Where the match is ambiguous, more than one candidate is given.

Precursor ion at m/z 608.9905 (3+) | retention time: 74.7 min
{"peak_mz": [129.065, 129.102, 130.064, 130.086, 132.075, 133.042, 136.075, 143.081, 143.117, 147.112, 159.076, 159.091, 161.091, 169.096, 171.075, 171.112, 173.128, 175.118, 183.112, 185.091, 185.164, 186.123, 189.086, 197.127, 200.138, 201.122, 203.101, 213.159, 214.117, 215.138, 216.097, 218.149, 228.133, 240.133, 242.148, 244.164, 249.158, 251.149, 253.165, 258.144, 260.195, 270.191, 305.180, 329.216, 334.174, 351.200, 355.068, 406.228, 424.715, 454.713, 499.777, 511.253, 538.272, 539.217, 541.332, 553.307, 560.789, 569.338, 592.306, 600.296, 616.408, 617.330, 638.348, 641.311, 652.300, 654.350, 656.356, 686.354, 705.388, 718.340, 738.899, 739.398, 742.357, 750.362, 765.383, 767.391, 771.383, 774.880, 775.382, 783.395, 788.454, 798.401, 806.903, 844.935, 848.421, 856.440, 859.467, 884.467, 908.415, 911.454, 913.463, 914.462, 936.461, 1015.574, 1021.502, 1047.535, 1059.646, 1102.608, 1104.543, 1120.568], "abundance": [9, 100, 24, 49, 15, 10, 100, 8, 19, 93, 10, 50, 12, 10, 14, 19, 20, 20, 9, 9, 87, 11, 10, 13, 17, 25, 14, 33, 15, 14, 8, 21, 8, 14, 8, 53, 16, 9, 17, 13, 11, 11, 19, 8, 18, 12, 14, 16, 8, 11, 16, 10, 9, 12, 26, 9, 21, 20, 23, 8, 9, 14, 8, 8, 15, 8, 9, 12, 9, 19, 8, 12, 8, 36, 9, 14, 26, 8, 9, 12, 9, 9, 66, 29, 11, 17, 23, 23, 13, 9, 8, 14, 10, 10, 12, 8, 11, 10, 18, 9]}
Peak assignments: y1 147.112 | y2 218.149 | y3 305.180 | y4 406.228 | y5 592.306 | y6 705.388 | y12^2 750.362 | y13^2 806.903 | y13^3 538.272 | y14^2 856.440 | b2 213.159 | b9 1120.568 | b9^2 560.789 | b10^2 617.330 | y1-H2O 129.102 | y1-NH3 130.086 | y2-H2O 200.138 | y2-NH3 201.122 | a2 185.164 | imm(W) 159.091
Match: LVLHRENEEIWTSAK (confidence 0.99)
Modified residues: none | Calculated mass: 1823.9530 Da | Precursor error: -1.8 ppm | Matched intensity: 38% | Backbone bonds with an ion: 9 of 14 | From protein: Lectin-like (LOC115570441, A0A671XZN5) | Position in protein: 97-111 | Species: Sparus aurata | Precursor neutral mass: 1823.950 Da

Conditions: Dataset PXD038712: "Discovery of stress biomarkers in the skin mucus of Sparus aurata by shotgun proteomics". The sample material stems from Sparus aurata. The protein sample was treated with trypsin for digestion. Source instrument: Q Exactive.